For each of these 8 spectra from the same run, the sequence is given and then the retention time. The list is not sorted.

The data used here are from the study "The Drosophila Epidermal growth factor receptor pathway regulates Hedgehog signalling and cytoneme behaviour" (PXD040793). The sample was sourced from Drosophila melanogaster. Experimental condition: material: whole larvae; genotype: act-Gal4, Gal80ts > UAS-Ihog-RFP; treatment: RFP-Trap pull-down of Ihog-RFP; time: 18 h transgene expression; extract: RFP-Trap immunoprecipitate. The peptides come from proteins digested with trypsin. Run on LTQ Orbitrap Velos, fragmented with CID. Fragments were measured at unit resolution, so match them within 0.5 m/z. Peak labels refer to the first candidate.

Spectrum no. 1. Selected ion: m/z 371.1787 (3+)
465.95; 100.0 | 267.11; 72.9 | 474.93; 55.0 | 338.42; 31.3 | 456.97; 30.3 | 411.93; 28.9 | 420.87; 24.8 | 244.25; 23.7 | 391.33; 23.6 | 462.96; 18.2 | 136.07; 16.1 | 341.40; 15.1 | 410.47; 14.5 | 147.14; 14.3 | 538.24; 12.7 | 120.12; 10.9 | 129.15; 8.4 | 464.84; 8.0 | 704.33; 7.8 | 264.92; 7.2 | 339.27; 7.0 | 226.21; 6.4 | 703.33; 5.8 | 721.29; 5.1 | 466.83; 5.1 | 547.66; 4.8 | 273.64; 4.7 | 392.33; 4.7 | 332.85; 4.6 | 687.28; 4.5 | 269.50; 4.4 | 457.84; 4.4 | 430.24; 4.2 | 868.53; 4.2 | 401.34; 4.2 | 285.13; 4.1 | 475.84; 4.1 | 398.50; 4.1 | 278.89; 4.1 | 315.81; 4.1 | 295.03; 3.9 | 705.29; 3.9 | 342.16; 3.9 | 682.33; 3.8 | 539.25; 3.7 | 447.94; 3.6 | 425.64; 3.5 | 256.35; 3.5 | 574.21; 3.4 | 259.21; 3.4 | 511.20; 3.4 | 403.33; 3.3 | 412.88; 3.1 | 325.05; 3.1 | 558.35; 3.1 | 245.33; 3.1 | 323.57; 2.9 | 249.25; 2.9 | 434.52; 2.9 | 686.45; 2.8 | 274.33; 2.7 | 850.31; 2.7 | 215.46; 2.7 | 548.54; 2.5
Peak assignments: 147.14 -> y1, 391.33 -> y3, 538.24 -> y4, 682.33 -> y6, 410.47 -> y7^2+, 474.93 -> y8^2+, 430.24 -> b3, 574.21 -> b5, 721.29 -> b6, 868.53 -> b7, 129.15 -> y1-H2O, 465.95 -> y8-H2O^2+, 244.25 -> y2 or b4^2+, 120.12 -> imm. F, 136.07 -> imm. Y, 392.33 -> y3 isotope, 539.25 -> y4 isotope
Best candidate: YEHGSFFPK
Estimated confidence: confident, 99%
Elution time: 45.5 minutes

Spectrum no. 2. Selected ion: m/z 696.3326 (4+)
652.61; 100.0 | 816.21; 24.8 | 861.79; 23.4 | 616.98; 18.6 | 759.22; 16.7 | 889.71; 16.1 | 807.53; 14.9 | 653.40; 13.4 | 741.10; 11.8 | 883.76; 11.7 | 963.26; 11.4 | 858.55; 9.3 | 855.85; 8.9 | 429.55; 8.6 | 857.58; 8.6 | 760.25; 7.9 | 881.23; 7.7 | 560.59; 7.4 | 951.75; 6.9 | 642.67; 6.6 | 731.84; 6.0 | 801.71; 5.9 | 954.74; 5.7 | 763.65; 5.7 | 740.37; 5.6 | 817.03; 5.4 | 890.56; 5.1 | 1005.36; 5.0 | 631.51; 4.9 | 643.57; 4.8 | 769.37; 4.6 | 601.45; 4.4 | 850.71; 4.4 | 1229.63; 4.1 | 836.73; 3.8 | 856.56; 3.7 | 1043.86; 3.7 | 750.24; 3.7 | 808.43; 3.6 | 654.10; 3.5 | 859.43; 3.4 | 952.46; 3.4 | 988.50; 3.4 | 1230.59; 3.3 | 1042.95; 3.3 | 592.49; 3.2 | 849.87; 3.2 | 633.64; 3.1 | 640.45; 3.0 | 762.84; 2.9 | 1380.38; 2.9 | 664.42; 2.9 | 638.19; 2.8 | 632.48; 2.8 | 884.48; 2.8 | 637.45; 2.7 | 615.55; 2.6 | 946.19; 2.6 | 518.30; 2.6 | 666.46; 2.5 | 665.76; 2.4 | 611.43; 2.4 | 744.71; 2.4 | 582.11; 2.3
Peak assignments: 611.43 -> y5, 616.98 -> y11^2+, 652.61 -> y12^2+, 759.22 -> y14^2+, 816.21 -> y15^2+, 889.71 -> y16^2+, 963.26 -> y17^2+, 861.79 -> y22^3+, 858.55 -> b7, 1005.36 -> b8, 1380.38 -> b11, 740.37 -> b12^2+, 664.42 -> y6-H2O, 859.43 -> b7 isotope
Best candidate: AEYNGYC[Carbamidomethyl]FFNNVALATQHALDVHK
Estimated confidence: confident, 99%
Elution time: 121.9 minutes

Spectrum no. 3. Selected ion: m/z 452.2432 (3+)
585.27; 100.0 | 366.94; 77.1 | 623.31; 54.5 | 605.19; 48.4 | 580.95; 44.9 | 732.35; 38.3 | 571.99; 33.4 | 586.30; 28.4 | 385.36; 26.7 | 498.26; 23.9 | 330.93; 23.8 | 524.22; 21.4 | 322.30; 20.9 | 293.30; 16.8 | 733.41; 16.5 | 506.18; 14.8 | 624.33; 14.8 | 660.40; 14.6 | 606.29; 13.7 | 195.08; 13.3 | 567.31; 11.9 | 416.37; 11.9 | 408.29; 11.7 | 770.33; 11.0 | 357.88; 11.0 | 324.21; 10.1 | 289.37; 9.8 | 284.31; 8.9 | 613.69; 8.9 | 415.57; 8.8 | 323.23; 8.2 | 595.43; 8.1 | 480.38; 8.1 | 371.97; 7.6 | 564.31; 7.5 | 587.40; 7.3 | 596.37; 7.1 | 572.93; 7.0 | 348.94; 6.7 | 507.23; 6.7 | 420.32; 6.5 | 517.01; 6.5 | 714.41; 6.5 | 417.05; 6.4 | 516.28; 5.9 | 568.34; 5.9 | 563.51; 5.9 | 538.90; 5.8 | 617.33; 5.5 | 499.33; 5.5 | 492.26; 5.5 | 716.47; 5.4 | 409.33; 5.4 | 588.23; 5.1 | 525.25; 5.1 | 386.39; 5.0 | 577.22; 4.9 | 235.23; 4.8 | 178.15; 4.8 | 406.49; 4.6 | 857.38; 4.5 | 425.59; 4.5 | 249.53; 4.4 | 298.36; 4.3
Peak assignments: 498.26 -> y4, 585.27 -> y5, 293.30 -> y5^2+, 732.35 -> y6, 366.94 -> y6^2+, 416.37 -> y7^2+, 516.28 -> y9^2+, 580.95 -> y10^2+, 195.08 -> b2, 324.21 -> b3, 524.22 -> b5, 623.31 -> b6, 770.33 -> b7, 857.38 -> b8, 605.19 -> b11^2+, 567.31 -> y5-H2O, 714.41 -> y6-H2O, 571.99 -> y10-H2O^2+, 506.18 -> b5-H2O, 499.33 -> y4 isotope, 507.23 -> b5-H2O isotope, 525.25 -> b5 isotope, 586.30 -> y5 isotope, 624.33 -> b6 isotope, 733.41 -> y6 isotope
Best candidate: GHEISVFSLTHK
Estimated confidence: confident, 99%
Elution time: 60.0 minutes

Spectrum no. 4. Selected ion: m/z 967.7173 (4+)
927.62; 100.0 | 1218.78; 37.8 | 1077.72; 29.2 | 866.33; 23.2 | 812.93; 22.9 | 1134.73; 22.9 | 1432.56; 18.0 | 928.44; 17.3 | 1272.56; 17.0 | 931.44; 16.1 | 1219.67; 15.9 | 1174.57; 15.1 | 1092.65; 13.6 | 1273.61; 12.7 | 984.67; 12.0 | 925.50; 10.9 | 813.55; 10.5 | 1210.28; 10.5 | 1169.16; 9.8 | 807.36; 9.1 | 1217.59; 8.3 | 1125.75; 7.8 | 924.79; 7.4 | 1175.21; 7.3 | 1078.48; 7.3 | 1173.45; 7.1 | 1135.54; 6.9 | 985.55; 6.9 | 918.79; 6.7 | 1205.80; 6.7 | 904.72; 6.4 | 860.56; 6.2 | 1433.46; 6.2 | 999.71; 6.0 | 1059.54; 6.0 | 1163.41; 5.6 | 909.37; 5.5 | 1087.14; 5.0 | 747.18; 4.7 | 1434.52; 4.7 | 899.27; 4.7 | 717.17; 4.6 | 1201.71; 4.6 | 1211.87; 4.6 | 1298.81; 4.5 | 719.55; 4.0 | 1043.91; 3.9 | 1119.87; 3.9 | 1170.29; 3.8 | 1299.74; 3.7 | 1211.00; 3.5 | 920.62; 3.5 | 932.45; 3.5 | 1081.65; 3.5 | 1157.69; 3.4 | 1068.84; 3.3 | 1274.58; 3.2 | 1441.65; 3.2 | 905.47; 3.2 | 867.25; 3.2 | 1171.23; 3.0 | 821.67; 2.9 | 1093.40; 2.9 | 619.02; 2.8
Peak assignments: 931.44 -> y8, 1059.54 -> y9, 927.62 -> y17^2+, 984.67 -> y18^2+, 1077.72 -> y19^2+, 1134.73 -> y20^2+, 1218.78 -> y22^2+, 812.93 -> y22^3+, 866.33 -> y23^3+, 1092.65 -> y29^3+, 1174.57 -> y31^3+, 1217.59 -> y32^3+, 1173.45 -> b10, 1272.56 -> b11, 1432.56 -> b12, 932.45 -> y8 isotope, 1433.46 -> b12 isotope
Best candidate: AFQFVEQHGEVC[Carbamidomethyl]PANWNPNSNPATIKPDVEESKK
Estimated confidence: confident, 99%
Elution time: 91.3 minutes

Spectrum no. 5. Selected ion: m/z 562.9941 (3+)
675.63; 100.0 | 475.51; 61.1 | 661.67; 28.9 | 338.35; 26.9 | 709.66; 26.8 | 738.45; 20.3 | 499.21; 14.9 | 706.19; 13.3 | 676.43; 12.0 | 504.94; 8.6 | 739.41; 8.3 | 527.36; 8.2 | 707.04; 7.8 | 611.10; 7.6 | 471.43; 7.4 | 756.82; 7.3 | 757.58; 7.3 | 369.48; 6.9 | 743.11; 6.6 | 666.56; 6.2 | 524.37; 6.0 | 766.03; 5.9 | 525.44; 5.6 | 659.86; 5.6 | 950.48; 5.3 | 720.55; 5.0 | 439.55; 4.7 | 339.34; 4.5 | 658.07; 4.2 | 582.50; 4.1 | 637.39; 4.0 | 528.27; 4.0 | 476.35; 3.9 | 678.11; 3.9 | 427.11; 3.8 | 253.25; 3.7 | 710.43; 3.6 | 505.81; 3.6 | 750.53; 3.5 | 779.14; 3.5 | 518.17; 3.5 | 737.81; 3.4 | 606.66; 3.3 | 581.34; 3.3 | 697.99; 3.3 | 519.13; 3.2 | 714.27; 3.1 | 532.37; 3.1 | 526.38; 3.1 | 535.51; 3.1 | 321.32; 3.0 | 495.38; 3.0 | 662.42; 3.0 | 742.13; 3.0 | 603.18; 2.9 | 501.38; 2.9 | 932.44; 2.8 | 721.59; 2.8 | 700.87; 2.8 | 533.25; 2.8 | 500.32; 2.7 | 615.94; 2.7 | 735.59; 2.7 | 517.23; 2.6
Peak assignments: 338.35 -> y2, 524.37 -> y4, 637.39 -> y5, 738.45 -> y6, 950.48 -> y8, 475.51 -> b8^2+, 675.63 -> b12^2+, 709.66 -> y12^2+ or a6, 739.41 -> y6 isotope
Best candidate: LRVLVRPDTLGEYR
Estimated confidence: confident, 99%
Elution time: 76.3 minutes

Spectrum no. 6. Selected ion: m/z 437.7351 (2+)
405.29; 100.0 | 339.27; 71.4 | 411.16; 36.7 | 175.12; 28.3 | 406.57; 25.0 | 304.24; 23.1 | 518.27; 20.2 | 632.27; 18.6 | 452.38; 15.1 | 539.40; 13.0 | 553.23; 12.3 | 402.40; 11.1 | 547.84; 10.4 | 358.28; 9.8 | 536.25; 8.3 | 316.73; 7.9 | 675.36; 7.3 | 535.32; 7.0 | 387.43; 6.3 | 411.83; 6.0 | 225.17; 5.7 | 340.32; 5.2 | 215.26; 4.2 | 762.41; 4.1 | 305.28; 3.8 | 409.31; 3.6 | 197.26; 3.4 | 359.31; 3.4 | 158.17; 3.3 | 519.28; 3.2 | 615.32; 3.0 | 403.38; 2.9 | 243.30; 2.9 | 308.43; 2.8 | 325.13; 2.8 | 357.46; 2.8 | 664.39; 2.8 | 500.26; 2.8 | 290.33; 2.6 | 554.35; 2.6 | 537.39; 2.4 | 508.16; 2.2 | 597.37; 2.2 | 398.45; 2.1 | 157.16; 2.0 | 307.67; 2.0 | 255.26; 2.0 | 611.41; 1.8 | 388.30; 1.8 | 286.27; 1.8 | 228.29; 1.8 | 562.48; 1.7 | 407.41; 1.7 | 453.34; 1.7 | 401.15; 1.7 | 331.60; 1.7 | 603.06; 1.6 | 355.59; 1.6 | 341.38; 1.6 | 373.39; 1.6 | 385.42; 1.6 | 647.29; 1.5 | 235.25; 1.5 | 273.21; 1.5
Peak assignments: 175.12 -> y1, 304.24 -> y2, 405.29 -> y3, 518.27 -> y4, 632.27 -> y5, 243.30 -> b2, 157.16 -> y1-H2O, 158.17 -> y1-NH3, 500.26 -> y4-H2O, 615.32 -> y5-NH3, 225.17 -> b2-H2O, 339.27 -> b3-H2O, 452.38 -> b4-H2O, 553.23 -> b5-H2O, 215.26 -> a2, 519.28 -> y4 isotope
Best candidate: ELNLTER
Estimated confidence: confident, 99%
Elution time: 37.7 minutes

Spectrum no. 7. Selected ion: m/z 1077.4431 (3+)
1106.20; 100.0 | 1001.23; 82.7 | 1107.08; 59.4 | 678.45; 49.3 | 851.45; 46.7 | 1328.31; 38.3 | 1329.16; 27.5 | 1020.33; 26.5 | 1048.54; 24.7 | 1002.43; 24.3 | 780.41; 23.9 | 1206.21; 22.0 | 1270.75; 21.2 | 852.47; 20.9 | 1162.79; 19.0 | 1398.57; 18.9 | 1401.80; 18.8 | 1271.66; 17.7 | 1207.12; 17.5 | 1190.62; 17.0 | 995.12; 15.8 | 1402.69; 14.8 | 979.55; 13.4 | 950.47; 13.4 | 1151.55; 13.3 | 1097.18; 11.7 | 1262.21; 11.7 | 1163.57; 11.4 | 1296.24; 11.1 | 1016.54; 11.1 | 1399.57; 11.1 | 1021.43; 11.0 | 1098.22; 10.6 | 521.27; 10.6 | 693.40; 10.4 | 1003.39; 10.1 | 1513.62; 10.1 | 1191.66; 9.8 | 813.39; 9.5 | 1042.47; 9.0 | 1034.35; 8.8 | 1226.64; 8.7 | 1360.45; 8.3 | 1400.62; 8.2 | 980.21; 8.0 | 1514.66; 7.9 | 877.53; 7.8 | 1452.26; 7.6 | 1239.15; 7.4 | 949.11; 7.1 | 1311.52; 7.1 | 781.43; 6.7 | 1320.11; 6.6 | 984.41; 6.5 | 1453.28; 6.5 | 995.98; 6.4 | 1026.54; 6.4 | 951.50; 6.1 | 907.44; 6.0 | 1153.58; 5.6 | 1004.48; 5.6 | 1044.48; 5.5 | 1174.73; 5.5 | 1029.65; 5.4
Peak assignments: 521.27 -> y4, 693.40 -> y6, 780.41 -> y7, 851.45 -> y8, 950.47 -> y9, 1151.55 -> y11, 1311.52 -> y12, 1398.57 -> y13, 1513.62 -> y14, 949.11 -> y17^2+, 1106.20 -> y20^2+, 1162.79 -> y21^2+, 1206.21 -> y22^2+, 1270.75 -> y23^2+, 1328.31 -> y24^2+, 1401.80 -> y25^2+, 1452.26 -> y26^2+, 1001.23 -> y27^3+, 907.44 -> b8, 1020.33 -> b9, 1190.62 -> b21^2+, 1048.54 -> y19-H2O^2+, 1153.58 -> y21-H2O^2+, 781.43 -> y7 isotope, 852.47 -> y8 isotope, 1021.43 -> b9 isotope, 1399.57 -> y13 isotope, 1514.66 -> y14 isotope
Best candidate: DDPTFDESLPGC[Carbamidomethyl]HM[Oxidation]VDSC[Carbamidomethyl]SNVASGDQFAR
Estimated confidence: confident, 98%
Elution time: 91.7 minutes

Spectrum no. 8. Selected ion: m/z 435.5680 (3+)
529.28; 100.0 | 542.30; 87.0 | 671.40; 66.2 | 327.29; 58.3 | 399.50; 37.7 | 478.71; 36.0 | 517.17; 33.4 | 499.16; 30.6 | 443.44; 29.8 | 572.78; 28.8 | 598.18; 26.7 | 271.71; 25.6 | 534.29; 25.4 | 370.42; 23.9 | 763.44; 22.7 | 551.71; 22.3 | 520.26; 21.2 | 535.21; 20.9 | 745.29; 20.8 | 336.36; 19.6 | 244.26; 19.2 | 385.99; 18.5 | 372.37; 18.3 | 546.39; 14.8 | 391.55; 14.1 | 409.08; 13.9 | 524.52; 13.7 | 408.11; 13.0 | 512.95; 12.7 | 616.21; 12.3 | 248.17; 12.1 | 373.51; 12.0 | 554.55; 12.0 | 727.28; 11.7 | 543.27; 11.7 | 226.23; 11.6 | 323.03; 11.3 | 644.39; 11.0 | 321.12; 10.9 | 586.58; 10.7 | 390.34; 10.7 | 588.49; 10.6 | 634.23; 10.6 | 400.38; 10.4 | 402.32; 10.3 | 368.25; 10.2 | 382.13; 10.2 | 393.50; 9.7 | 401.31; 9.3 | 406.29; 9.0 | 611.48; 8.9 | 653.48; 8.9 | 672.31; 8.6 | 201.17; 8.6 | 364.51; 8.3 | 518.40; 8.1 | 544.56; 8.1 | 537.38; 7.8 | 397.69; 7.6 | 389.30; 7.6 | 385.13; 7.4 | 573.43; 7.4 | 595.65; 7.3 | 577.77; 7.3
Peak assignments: 244.26 -> y2, 372.37 -> y3, 443.44 -> y4, 542.30 -> y5, 671.40 -> y6, 336.36 -> y6^2+, 385.99 -> y7^2+, 478.71 -> y9^2+, 529.28 -> y10^2+, 248.17 -> b2, 634.23 -> b6, 763.44 -> b7, 321.12 -> a3, 543.27 -> y5 isotope, 672.31 -> y6 isotope
Best candidate: C[Carbamidomethyl]STVSVEVAKPK
Estimated confidence: confident, 99%
Elution time: 25.8 minutes